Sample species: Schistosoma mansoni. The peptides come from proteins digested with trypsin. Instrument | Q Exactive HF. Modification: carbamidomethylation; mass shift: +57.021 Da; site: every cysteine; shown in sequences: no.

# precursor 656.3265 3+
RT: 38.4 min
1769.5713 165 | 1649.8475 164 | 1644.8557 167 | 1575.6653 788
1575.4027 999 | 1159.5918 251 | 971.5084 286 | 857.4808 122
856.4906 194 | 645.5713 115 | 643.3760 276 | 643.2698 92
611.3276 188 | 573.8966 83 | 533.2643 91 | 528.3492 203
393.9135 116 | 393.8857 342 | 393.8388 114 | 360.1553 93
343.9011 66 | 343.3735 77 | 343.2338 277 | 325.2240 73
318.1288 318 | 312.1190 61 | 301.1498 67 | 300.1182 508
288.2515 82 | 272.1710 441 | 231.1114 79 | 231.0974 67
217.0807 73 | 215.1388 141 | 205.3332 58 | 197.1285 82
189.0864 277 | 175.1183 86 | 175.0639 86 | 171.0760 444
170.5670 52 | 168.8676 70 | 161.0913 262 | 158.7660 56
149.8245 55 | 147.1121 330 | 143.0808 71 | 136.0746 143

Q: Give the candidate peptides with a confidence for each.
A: TSEIFTESTDNVDGKPVK - confident

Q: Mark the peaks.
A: 147.1121 y1+ | 161.0913 a2+ | 171.0760 b2-H2O+ | 189.0864 b2+ | 197.1285 internal PV | 217.0807 internal SE | 231.0974 internal TE | 300.1182 b3-H2O+ | 301.1498 internal DGK | 318.1288 b3+ | 325.2240 y3-H2O+ | 343.2338 y3+ | 528.3492 y5+ | 643.3760 y6+ | 856.4906 y8+ | 971.5084 y9+ | 1159.5918 y11+ | 1649.8475 y15+

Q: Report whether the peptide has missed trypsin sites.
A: None were missed.